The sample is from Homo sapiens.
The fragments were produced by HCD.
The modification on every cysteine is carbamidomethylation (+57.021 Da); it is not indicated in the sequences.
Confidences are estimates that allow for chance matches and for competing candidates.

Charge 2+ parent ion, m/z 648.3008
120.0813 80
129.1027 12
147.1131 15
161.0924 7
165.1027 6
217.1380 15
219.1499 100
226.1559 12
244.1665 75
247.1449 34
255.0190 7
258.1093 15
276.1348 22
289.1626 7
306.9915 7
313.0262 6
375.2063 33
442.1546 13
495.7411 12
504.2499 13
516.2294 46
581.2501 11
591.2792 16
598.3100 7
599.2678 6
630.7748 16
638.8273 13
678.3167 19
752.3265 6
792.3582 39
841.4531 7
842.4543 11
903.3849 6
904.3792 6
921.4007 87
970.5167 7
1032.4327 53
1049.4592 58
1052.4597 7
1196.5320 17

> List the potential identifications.
VFQENSSEMPK (confident, 99%)

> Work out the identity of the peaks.
219.15 a2
921.40 b8
120.08 immonium F
244.17 y2
1049.46 y9
1032.43 y9-17
516.23 y9-18^2
792.36 b7
247.14 b2
375.21 b3
276.13 internal FQ
678.32 y6
1196.53 y10
591.28 y5
147.11 y1
258.11 internal QE
504.25 b4
226.16 y2-18
129.10 y1-18
904.38 b8-17
903.38 b8-18